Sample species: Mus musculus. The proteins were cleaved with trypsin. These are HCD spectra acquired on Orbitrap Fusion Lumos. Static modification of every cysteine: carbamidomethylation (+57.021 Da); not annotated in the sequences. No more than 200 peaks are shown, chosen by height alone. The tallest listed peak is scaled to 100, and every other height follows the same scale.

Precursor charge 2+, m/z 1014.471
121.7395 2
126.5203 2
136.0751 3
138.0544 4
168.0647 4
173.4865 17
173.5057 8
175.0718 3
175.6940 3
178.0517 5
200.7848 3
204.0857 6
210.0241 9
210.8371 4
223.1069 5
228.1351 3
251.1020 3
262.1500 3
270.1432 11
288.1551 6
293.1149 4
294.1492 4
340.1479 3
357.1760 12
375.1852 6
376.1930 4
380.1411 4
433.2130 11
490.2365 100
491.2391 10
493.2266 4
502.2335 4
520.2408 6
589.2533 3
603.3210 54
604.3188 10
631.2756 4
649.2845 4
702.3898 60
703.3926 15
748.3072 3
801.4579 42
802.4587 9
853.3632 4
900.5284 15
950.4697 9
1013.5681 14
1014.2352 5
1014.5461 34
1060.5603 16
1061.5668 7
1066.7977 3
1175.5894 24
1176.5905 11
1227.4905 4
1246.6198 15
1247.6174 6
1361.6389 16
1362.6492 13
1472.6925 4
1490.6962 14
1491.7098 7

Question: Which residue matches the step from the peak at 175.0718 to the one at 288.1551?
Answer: Delta = 113.0833; match: leucine or isoleucine (L/I) (residue mass 113.0841).

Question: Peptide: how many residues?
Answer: The peptide has 19 residues.

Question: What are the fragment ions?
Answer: 136.0751: imm Y, 175.0718: b2, 223.1069: int SY-CO, 228.1351: int IGG, 251.1020: int SY, 262.1500: y2, 270.1432: b3-H2O, 288.1551: b3, 293.1149: int YE, 357.1760: b4-H2O, 375.1852: b4, 433.2130: y4, 490.2365: y5, 491.2391: y5 13C, 493.2266: int LSYE, 520.2408: b5-H2O, 603.3210: y6, 604.3188: y6 13C, 649.2845: b6-H2O, 702.3898: y7, 703.3926: y7 13C, 801.4579: y8, 802.4587: y8 13C, 853.3632: b8, 900.5284: y9, 1060.5603: y10, 1061.5668: y10 13C, 1175.5894: y11, 1176.5905: y11 13C, 1227.4905: b11, 1246.6198: y12, 1247.6174: y12 13C, 1361.6389: y13, 1362.6492: y13 13C, 1472.6925: y14-H2O, 1490.6962: y14, 1491.7098: y14 13C

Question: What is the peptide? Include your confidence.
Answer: SSLSYEDADCVVVIGGNSR
Match confidence: 0.99
Other possibilities: none close

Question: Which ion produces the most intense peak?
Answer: The ion observed at m/z 490.2365 is y5. It represents the last 5 residues (GGNSR), charge 1+.